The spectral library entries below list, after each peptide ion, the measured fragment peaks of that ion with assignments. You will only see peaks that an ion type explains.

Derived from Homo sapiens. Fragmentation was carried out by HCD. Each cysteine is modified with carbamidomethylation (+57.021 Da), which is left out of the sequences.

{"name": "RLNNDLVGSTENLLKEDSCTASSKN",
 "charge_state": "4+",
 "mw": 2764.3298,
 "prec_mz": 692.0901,
 "peaks": [[228.134,3,"internal LN"],[244.092,3,"internal EN"],[270.192,3,"b2"],[307.156,12,"b5 2+"],[363.698,3,"b6 2+"],[384.233,3,"b3"],[413.233,3,"b7 2+"],[498.278,11,"b4"],[596.279,5,"b5-NH3"],[613.305,100,"b5"],[613.769,7,"y11 2+"],[670.316,5,"y12 2+"],[726.388,81,"b6"],[783.870,4,"y14 2+"],[825.459,14,"b7"],[848.393,3,"y15 2+"],[962.432,7,"y18-NH3 2+"],[970.945,19,"y18 2+"],[1020.480,8,"y19 2+"],[1226.532,18,"y11"],[1339.613,11,"y12"]]}
How sure: 99%

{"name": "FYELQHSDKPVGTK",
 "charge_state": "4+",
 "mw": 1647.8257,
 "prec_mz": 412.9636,
 "peaks": [[120.081,50,"immonium F"],[129.102,33,"y1-H2O"],[130.086,12,"y1-NH3"],[136.076,100,"immonium Y"],[147.113,16,"y1"],[169.134,8,"internal PV-CO"],[197.128,11,"internal PV"],[225.098,4,"internal HS"],[242.150,3,"y5-H2O 2+"],[248.161,6,"y2"],[251.155,7,"y5 2+"],[254.150,3,"internal PVG"],[265.118,16,"internal YE-CO"],[283.144,19,"a2"],[293.113,9,"internal YE"],[305.182,20,"y3"],[311.139,3,"b2"],[340.125,5,"internal HSD"],[355.197,4,"internal PVGT"],[379.209,3,"internal LQH"],[404.250,8,"y4"],[468.217,4,"internal HSDK"],[475.756,7,"y9-H2O 2+"],[483.293,5,"y5-H2O"],[484.761,16,"y9 2+"],[501.303,27,"y5"],[539.786,5,"y10-H2O 2+"],[540.278,9,"y10-NH3 2+"],[605.333,4,"y11 2+"],[629.397,5,"y6"],[660.848,4,"y12-H2O 2+"],[669.856,4,"y12 2+"],[831.460,9,"y8"],[968.518,7,"y9"]]}
How sure: 99%

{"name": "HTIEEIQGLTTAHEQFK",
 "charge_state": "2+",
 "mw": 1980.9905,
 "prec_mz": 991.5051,
 "peaks": [[129.102,8,"y1-H2O"],[147.113,8,"y1"],[187.145,7,"internal TI-CO"],[211.119,18,"a2"],[215.139,9,"internal TI"],[221.103,14,"b2-H2O"],[239.114,100,"b2"],[267.109,7,"internal HE"],[294.182,8,"y2"],[352.198,13,"b3"],[372.178,8,"internal IEE"],[395.167,8,"internal HEQ"],[404.230,11,"y3-H2O"],[405.212,11,"y3-NH3"],[422.240,10,"y3"],[463.230,15,"b4-H2O"],[481.240,20,"b4"],[551.283,23,"y4"],[582.292,8,"a5"],[592.272,13,"b5-H2O"],[610.283,37,"b5"],[688.341,31,"y5"],[695.373,9,"a6"],[705.359,9,"b6-H2O"],[707.358,9,"b13-H2O 2+"],[723.367,18,"b6"],[759.380,19,"y6"],[771.888,8,"b14-H2O 2+"],[833.416,12,"b7-H2O"],[851.428,11,"b7"],[860.429,16,"y7"],[908.447,13,"b8"],[961.477,20,"y8"],[982.498,14,"parent-H2O 2+"],[1131.580,34,"y10"],[1242.611,17,"y11-NH3"],[1259.638,16,"y11"],[1372.727,15,"y12"],[1630.804,13,"y14"],[1743.894,20,"y15"]]}
How sure: 99%

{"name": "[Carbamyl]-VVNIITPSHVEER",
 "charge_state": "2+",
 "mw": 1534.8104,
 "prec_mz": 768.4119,
 "peaks": [[110.071,4,"immonium H"],[115.087,31,"a1"],[143.082,46,"b1"],[175.119,14,"y1"],[186.124,3,"internal VN-CO"],[200.140,24,"internal NI-CO"],[214.119,43,"internal VN"],[214.155,3,"a2"],[215.139,6,"internal IT"],[228.134,16,"internal NI"],[242.150,46,"b2"],[304.162,16,"y2"],[322.152,4,"internal PSH"],[327.203,14,"internal VNI"],[328.196,4,"a3"],[339.166,5,"b3-NH3"],[341.218,5,"internal NII"],[356.193,74,"b3"],[421.220,3,"internal PSHV"],[427.212,13,"y7 2+"],[433.204,6,"y3"],[441.283,8,"a4"],[469.277,26,"b4"],[477.736,7,"y8 2+"],[532.273,8,"y4"],[669.331,6,"y5"],[679.306,3,"internal PSHVEE"],[756.364,8,"y6"],[836.392,6,"y7-NH3"],[853.417,98,"y7"],[936.456,4,"y8-H2O"],[937.444,5,"y8-NH3"],[954.464,76,"y8"],[1049.536,4,"y9-H2O"],[1067.548,100,"y9"],[1180.632,20,"y10"],[1277.656,4,"y11-NH3"],[1294.676,25,"y11"],[1393.744,4,"y12"]]}
How sure: 99%